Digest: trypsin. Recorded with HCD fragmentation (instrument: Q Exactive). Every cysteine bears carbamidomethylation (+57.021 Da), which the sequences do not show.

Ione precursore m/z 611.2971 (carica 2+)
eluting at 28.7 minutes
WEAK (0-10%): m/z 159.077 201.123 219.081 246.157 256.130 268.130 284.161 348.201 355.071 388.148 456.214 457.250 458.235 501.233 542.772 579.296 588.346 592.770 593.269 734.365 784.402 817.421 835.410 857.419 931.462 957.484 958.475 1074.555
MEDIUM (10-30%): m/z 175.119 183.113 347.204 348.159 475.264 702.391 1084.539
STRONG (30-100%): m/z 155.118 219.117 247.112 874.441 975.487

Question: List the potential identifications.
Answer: M(+15.99)VTGDNIQTAR 0.99

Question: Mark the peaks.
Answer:
| m/z | ion |
|---|---|
| 219.117 | a2 |
| 975.487 | y9 |
| 874.441 | y8 |
| 247.112 | b2 |
| 702.391 | y6 |
| 475.264 | y4 |
| 347.204 | y3 |
| 183.113 | b2-64 |
| 348.159 | b3 |
| 175.119 | y1 |
| 817.421 | y7 |
| 284.161 | b3-64 |
| 588.346 | y5 |
| 1074.555 | y10 |
| 957.484 | y9-18 |
| 246.157 | y2 |
| 458.235 | y4-17 |
| 457.250 | y4-18 |
| 857.419 | y8-17 |
| 579.296 | prec-64^2 |
| 388.148 | internal TGDN |
| 201.123 | internal VT |
| 159.077 | internal TG |

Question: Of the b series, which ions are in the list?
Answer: b2 and b3.

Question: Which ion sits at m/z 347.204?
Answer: The ion y3 accounts for m/z 347.204: the last 3 residues (TAR), charge 1+.

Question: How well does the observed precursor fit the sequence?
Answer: Theory gives m/z 611.2982; the error is then -1.9 ppm.